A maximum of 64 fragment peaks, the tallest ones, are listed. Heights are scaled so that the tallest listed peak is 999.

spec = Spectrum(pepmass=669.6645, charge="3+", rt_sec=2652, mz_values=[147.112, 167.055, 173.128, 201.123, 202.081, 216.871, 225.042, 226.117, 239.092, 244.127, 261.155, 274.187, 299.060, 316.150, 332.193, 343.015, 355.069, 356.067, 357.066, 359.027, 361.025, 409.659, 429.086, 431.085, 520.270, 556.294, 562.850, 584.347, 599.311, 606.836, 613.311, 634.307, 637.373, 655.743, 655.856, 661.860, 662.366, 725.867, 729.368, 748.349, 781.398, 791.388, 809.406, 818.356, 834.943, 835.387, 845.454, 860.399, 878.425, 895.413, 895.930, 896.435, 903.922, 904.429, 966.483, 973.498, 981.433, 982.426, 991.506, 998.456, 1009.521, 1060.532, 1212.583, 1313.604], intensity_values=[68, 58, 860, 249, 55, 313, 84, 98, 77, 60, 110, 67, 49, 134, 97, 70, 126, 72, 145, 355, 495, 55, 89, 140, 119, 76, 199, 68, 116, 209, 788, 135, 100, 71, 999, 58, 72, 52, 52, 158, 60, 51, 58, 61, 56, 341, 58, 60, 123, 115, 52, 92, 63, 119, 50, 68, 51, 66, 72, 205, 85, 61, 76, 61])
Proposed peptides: {"SLDIQHTTLYSNNSTANK": "almost certain, 99%"}
Theoretical neutral mass: 2005.9705 Da; Matched intensity: 36%; Cleavages seen: 12 of 17; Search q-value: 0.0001; Species: Mus musculus; Neutral mass: 2005.972 Da; Order not shown by the fragments: S1-L2, I4-T7, S14-T15
Labelled peaks:
* 147.112 = y1
* 173.128 = a2
* 201.123 = b2
* 244.127 = y2-NH3
* 261.155 = y2
* 316.150 = b3
* 332.193 = y3
* 520.270 = y5
* 634.307 = y6
* 748.349 = y7
* 818.356 = y8-NH3
* 835.387 = y8
* 878.425 = b8-H2O
* 895.413 = y16-NH3++
* 896.435 = b8
* 903.922 = y16++
* 904.429 = y16++ isotope
* 981.433 = y9-NH3
* 991.506 = b9-H2O
* 998.456 = y9
* 1009.521 = b9
* 1212.583 = y11

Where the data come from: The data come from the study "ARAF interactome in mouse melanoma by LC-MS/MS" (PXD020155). The analysed material came from Mus musculus. Sample details: strain: NRAS-mutated mouse melanoma cells; material: cultured melanoma cells; medium: HAM F-12 with 10% fetal bovine serum; extract: anti-ARAF immunoprecipitation, on-bead tryptic digest. The protein sample was treated with trypsin for digestion. The mass spectrometer used was Q Exactive HF-X, with HCD as the fragmentation method.